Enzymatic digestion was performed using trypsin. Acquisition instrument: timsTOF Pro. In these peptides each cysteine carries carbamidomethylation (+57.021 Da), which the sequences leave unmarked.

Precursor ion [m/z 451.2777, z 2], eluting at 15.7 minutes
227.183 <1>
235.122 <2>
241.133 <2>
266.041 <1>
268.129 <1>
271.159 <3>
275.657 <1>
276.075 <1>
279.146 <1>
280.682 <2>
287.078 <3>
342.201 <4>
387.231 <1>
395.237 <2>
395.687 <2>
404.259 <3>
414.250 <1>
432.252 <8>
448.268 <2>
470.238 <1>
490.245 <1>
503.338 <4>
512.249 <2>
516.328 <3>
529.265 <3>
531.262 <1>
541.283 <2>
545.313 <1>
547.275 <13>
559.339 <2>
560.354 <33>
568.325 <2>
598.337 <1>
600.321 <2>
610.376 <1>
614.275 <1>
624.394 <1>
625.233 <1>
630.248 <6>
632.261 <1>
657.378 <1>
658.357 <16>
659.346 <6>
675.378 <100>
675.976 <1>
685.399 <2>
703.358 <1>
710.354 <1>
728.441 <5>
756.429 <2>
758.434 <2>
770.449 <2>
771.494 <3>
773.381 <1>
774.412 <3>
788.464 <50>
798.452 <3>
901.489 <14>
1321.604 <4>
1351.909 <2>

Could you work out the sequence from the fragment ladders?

The precursor at m/z 451.2777, charge 2+, has a neutral mass of 900.541 Da.

y-ion series, C-terminus onward, starting at 19.018 (water plus a proton):
y ion 404.259: +385.241 = residues not identified by this step
y ion 503.338: +99.079 = V
y ion 560.354: +57.016 = G
y ion 675.378: +115.024 = D
y ion 788.464: +113.086 = L/I
MH+ minus the last y ion: 113.08 = L/I

That gives LLDGV{385.241}; these steps do not settle the rest. I and L are not distinguished.

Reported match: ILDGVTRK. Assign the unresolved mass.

385.241: TRK, 385.244 by calculation
Peptide mass: 900.539 Da (calculated).

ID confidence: 0.99
Peak identities: 675.378 (y6); 788.464 (y7); 560.354 (y5); 658.357 (y6-NH3); 342.201 (b3); 503.338 (y4); 404.259 (y3); 770.449 (y7-H2O); 280.682 (y5²⁺); 414.250 (int GVTR); 657.378 (y6-H2O); 387.231 (y3-NH3)